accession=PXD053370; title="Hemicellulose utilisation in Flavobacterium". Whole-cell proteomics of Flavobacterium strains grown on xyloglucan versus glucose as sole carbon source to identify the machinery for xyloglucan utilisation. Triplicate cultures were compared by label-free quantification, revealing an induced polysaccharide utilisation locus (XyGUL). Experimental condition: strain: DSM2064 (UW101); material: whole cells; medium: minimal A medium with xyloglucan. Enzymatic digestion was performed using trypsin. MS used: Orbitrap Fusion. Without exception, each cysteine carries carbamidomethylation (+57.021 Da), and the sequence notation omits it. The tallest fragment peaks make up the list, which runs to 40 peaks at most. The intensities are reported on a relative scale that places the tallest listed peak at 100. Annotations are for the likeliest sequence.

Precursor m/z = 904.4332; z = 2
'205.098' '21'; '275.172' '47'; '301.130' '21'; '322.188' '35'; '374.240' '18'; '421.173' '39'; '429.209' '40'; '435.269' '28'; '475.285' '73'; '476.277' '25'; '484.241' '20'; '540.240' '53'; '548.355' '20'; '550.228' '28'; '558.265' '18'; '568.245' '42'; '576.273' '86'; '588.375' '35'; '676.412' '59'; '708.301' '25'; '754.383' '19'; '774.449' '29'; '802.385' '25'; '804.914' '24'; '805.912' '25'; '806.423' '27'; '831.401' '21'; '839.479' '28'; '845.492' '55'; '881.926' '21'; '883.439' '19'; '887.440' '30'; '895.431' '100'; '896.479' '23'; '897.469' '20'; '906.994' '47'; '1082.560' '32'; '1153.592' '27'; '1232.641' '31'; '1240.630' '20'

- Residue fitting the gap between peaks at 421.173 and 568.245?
  That is a gap of 147.072, so it matches phenylalanine (F) (residue mass 147.068).

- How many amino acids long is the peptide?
  The peptide has 16 residues.

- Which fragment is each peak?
  205.098,b2
322.188,y2
421.173,b4
435.269,y3
548.355,y4
550.228,b5-H2O
568.245,b5
676.412,y6
708.301,b7-H2O
802.385,y14^2
839.479,y7
895.431,precursor-H2O^2
1082.560,y9
1153.592,y10
1240.630,y11

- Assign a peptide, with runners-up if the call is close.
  {"FGTDFSADQYGAIIFR": 0.99}
Probable second peptide in the scan: AGATQFGSGWAWLTVQK [z=2] - y2 275.172, y3 374.240, b5 429.209, y4 475.285, b6 576.273, y5 588.375, y6 774.449, y7 845.492, y11 1232.641